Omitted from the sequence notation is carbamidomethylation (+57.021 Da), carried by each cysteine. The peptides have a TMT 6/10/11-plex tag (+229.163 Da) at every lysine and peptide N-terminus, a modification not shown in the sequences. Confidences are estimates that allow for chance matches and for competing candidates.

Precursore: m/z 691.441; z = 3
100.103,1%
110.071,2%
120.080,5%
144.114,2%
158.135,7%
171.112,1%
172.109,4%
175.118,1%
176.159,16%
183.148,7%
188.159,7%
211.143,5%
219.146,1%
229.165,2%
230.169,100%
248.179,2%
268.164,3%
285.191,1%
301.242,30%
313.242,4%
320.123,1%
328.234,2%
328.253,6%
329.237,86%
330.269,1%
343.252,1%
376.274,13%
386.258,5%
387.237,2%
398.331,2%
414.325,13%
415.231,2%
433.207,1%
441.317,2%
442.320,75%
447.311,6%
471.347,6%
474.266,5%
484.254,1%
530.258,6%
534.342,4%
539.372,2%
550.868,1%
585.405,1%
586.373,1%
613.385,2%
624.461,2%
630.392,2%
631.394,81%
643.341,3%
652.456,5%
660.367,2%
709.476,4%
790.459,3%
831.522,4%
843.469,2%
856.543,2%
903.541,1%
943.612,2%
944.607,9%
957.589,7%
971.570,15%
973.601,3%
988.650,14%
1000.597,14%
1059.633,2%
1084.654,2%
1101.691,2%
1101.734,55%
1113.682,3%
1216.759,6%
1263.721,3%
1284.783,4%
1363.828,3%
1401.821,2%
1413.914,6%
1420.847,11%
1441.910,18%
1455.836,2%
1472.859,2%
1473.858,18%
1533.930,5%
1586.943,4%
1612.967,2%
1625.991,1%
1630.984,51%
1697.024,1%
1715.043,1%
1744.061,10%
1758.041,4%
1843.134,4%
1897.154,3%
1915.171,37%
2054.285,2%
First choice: VIPLGFDLKPSAK - firm, 99%
Chemical formula: C90[13C]12H169N18[15N]3O23
Monoisotopic mass: 2071.3014 Da
Protein: Complement component C3 (NvC3-1, B9X080)
Residues: 145-157
Species: Nematostella vectensis
Measured neutral mass: 2071.301 Da
Matched peaks: {"immonium F": 120.080, "int LG": 171.112, "int IP-CO": 183.148, "int IP": 211.143, "cleaved tag": 230.169, "int PLG": 268.164, "a(1)": 301.242, "int GFD": 320.123, "b(1)": 329.237, "y(1)": 376.274, "a(2)": 414.325, "int PLGF": 415.231, "int LGFD": 433.207, "b(2)": 442.320, "y(2)": 447.311, "int LK": 471.347, "int PLGFD": 530.258, "y(3)": 534.342, "b(3)": 539.372, "int DLK": 586.373, "y(4)-H2O": 613.385, "a(4)": 624.461, "y(4)": 631.394, "int PLGFDL": 643.341, "b(4)": 652.456, "b(5)": 709.476, "b(6)": 856.543, "b(7)": 971.570, "y(5)": 988.650, "b(8)": 1084.654, "y(6)": 1101.734, "y(7)": 1216.759, "y(8)": 1363.828, "a(9)": 1413.914, "y(9)": 1420.847, "b(9)": 1441.910, "y(10)": 1533.930, "y(11)-H2O": 1612.967, "b(11)": 1625.991, "y(11)": 1630.984, "b(12)": 1697.024, "y(12)": 1744.061}

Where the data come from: Taxon: Nematostella vectensis. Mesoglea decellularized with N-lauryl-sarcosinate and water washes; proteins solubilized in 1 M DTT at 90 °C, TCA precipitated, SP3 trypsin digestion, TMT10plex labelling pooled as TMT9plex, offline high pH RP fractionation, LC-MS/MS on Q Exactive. The sample: material: decellularized mesoglea (extracellular matrix). Proteins were proteolysed with trypsin. The mass spectrometer was Q Exactive.